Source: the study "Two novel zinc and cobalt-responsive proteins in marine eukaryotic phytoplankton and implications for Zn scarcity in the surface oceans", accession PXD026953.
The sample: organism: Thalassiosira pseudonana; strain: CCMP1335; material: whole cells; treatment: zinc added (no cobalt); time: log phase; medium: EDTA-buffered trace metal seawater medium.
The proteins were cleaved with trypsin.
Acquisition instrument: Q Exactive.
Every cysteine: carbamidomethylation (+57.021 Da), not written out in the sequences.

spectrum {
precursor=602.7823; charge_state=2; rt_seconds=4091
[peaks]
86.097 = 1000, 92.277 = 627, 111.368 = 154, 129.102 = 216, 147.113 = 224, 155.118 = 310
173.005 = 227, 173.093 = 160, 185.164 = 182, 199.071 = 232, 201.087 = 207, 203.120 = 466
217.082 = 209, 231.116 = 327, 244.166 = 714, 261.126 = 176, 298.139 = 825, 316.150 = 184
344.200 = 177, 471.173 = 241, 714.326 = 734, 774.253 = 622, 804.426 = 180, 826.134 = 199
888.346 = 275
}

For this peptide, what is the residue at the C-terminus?
K, that is, lysine.

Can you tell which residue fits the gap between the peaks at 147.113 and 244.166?
The distance between the peaks is 97.053, which fits the residue mass of proline (P), 97.053.

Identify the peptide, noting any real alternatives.
VMLM(+15.99)PEEDPK [0.99]

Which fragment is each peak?
L/I immonium 86.10 | y6 714.33 | y2 244.17 | a2 203.12 | b2 231.12 | internal PEED 471.17 | y1 147.11 | y1-H2O 129.10 | b3 344.20 | internal LM(+15.99) 261.13

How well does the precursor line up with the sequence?
Referenced to the computed m/z of 602.7831, the error is -1.2 ppm.

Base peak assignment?
That's L/I immonium at m/z 86.097, in other words the immonium ion of leucine or isoleucine.

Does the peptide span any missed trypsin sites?
There are none.

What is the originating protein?
ferredoxin--NADP(+) reductase (THAPSDRAFT_4914, B8C0N7, Thalassiosira pseudonana), residues 200 to 209; it is shared, with other genes numbering 6.